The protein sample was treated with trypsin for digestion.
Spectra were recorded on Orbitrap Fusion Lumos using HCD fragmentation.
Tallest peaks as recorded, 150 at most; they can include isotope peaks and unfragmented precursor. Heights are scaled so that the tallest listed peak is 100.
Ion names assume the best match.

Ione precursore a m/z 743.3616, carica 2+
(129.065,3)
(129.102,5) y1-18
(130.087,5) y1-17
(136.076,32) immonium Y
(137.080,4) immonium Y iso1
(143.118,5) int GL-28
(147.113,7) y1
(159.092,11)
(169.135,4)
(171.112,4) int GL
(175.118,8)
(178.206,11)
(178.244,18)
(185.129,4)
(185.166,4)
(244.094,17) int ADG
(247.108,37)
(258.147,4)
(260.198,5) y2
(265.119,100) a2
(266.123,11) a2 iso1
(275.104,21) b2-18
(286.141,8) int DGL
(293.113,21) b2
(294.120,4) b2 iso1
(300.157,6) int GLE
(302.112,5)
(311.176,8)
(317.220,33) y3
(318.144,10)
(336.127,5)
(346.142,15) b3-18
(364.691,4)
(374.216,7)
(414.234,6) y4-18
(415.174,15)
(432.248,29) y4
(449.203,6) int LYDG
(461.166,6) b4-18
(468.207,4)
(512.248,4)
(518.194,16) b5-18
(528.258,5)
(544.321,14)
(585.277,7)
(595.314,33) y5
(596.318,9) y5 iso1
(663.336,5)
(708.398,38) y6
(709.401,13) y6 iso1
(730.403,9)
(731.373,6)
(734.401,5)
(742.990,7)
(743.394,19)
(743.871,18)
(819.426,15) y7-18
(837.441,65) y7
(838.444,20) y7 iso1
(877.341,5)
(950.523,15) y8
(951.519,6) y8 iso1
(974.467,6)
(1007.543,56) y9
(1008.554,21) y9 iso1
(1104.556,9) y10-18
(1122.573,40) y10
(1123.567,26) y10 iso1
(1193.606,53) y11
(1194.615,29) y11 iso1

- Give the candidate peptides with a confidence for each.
  1. EYADGLELYDGLK (0.99)